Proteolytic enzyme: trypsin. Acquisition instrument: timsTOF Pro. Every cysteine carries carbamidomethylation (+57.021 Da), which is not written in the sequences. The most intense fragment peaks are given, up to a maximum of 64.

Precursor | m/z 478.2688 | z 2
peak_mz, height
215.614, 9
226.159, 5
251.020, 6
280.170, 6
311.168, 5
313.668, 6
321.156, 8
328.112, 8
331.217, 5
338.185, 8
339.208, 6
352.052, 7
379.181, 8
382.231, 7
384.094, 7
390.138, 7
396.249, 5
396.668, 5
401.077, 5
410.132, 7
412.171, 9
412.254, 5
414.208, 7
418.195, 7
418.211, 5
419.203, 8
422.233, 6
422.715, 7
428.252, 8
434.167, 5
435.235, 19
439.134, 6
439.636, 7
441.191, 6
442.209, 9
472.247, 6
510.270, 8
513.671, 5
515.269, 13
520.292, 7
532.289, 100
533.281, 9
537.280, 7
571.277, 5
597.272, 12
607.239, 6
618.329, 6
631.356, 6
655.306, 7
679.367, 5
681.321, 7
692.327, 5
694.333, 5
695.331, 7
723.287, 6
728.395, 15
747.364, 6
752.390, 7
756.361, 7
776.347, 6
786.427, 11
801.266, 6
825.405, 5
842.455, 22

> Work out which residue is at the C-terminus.
Arginine (R).

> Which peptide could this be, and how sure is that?
LGGPVPPYR (confidence 0.99)

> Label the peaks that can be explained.
m/z 321.156: y2-NH3+
m/z 338.185: y2+
m/z 418.211: y3-NH3+
m/z 435.235: y3+
m/z 515.269: y4-NH3+
m/z 532.289: y4+
m/z 631.356: y5+
m/z 842.455: y8+

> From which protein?
4-diphosphocytidyl-2-C-methyl-D-erythritol kinase (ispE, B8H510), residues 80 to 88.

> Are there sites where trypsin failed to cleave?
No missed sites.